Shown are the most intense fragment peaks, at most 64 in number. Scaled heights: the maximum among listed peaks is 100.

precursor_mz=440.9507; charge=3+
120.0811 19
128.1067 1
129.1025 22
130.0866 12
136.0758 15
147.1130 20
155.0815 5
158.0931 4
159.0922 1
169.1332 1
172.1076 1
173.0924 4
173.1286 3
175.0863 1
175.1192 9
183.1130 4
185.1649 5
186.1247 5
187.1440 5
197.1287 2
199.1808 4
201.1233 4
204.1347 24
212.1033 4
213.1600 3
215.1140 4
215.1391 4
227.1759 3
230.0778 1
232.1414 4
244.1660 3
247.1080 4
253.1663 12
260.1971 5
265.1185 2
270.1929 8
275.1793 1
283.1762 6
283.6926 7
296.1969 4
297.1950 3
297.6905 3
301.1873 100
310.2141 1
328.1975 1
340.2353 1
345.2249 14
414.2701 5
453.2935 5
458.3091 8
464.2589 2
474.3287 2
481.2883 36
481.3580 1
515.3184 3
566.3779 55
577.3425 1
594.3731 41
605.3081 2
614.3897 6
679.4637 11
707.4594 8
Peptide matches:
1) IRPNLIVTIPGK (99%)
PTMs: none | Calculated mass: 1319.8289 Da | Mass error: +1.0 ppm | Matched intensity: 82% | Bonds covered: 9 of 11 | From protein: Peptidase, M20/M25/M40 family (TDE_0068, Q73RM0) | Position in protein: 73-84 | Neutral mass: 1319.830 Da | Residues whose order the peaks leave open: I1-R2, P3-N4
Assigned peaks: 147.1130 [y1], 204.1347 [y2], 301.1873 [y3], 414.2701 [y4], 515.3184 [y5], 614.3897 [y6], 270.1929 [b2], 481.2883 [b4], 594.3731 [b5], 297.6905 [b5^2+], 707.4594 [b6], 129.1025 [y1-H2O], 130.0866 [y1-NH3], 186.1247 [y2-H2O], 283.1762 [y3-H2O], 253.1663 [b2-NH3], 175.1192 [b3-H2O^2+], 464.2589 [b4-NH3], 232.1414 [b4-H2O^2+], 577.3425 [b5-NH3], 345.2249 [b6-H2O^2+], 453.2935 [a4], 566.3779 [a5], 679.4637 [a6], 155.0815 [internal-PG], 173.1286 [internal-VT-CO], 183.1130 [internal-VT-H2O], 185.1649 [internal-IV-CO], 187.1440 [internal-TI-CO], 197.1287 [internal-TI-H2O], 199.1808 [internal-LI-CO], 201.1233 [internal-VT], 212.1033 [internal-PN], 213.1600 [internal-IV], 215.1391 [internal-TI], 227.1759 [internal-LI]

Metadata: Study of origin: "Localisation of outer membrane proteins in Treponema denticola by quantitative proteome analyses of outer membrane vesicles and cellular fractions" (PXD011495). The sample material stems from Treponema denticola ATCC 35405. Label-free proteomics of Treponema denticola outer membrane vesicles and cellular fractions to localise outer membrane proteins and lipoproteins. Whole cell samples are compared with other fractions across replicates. Conditions of this sample: strain: ATCC 35405. The protease used was trypsin. Precursors were fragmented using HCD; instrument: Q Exactive.